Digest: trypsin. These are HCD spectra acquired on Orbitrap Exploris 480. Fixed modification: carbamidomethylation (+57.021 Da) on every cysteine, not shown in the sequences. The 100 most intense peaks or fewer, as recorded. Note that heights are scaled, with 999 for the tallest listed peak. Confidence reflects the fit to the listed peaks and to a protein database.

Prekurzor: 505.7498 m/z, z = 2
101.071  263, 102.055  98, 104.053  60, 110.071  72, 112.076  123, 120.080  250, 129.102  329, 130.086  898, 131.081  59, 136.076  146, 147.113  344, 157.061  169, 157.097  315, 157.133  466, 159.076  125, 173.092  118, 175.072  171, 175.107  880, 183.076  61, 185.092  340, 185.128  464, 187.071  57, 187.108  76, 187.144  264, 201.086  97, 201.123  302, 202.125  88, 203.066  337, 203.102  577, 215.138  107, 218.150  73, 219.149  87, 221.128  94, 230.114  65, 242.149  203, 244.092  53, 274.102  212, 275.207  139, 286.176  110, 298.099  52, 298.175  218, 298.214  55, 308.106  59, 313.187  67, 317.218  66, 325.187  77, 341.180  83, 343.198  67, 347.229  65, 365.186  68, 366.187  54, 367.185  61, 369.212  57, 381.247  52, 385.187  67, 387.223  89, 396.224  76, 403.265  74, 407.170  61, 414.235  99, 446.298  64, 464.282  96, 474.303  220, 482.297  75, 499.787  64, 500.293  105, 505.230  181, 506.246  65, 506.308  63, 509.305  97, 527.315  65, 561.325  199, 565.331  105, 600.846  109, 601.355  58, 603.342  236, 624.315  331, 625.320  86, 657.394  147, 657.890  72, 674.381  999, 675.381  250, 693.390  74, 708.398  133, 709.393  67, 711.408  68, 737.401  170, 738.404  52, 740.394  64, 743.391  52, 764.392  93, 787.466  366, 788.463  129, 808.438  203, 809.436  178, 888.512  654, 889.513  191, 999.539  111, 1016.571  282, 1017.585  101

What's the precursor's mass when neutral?
M = (m/z − 1.00728) × 2 = 1009.485 Da.

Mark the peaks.
130.086 = y1-NH3, 147.113 = y1, 203.066 = b2, 624.315 = y5, 129.102 = y1-H2O, 201.123 = y2-NH3, 120.080 = imm. F, 274.102 = b3, 808.438 = y7, 809.436 = y7 iso1, 175.072 = a2, 737.401 = y6, 464.282 = y4, 202.125 = y2-NH3 iso1, 625.320 = y5 iso1, 218.150 = y2, 317.218 = y3, 738.404 = y6 iso1

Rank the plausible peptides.
SDAICFVAK, very high, 99%
Likely also present: TTLALQTIAEAQKK/3 at m/z 505.96, with 203.102 = b2, 275.207 = y2, 387.223 = b4, 403.265 = y3, 474.303 = y4, 603.342 = y5, 674.381 = y6, 787.466 = y7, 888.512 = y8, 1016.571 = y9